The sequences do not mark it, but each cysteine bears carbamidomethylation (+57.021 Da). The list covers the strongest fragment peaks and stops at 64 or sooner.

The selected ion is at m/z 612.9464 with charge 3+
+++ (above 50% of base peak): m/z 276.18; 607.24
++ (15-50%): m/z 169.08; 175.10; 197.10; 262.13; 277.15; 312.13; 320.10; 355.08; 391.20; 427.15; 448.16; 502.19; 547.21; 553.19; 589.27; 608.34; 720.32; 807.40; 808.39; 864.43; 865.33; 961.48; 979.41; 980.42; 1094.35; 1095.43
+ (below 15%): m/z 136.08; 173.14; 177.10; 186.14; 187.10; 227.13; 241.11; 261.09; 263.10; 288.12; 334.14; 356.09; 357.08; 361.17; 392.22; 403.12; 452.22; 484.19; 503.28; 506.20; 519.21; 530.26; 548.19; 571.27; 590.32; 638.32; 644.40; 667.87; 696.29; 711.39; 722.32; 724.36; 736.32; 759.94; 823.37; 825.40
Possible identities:
  ADFNVPVDN[+0.9840]GSITDDTR: probable, 90%
Modifications: deamidation on N9; Monoisotopic mass: 1835.8174 Da; Precursor mass error: +0.0 ppm; Share of listed intensity explained: 52%; Cleavages seen: 15 of 16; Source protein: Phosphoglycerate kinase (pgk, Q10Z46)
Marked peaks: 175.10: y1, 276.18: y2, 391.20: y3, 506.20: y4, 607.24: y5, 720.32: y6, 807.40: y7, 864.43: y8, 979.41: y9, 1094.35: y10, 187.10: b2, 334.14: b3, 448.16: b4, 547.21: b5, 644.40: b6, 589.27: y5-H2O, 169.08: b2-H2O, 519.21: a5, 548.19: b5 M+1, 590.32: y5-H2O M+1, 608.34: y5 M+1, 808.39: y7 M+1, 865.33: y8 M+1

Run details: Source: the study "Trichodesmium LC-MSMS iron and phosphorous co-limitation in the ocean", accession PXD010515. Organism(s): Trichodesmium erythraeum IMS101. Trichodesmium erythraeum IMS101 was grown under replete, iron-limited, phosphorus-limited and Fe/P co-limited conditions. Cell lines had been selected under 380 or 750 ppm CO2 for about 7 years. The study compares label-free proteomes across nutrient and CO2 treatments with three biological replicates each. Recorded for this sample: strain: IMS101. Proteins were digested with trypsin. The mass spectrometer was Orbitrap Fusion. The fragment scans are low resolution (about ±0.5 m/z).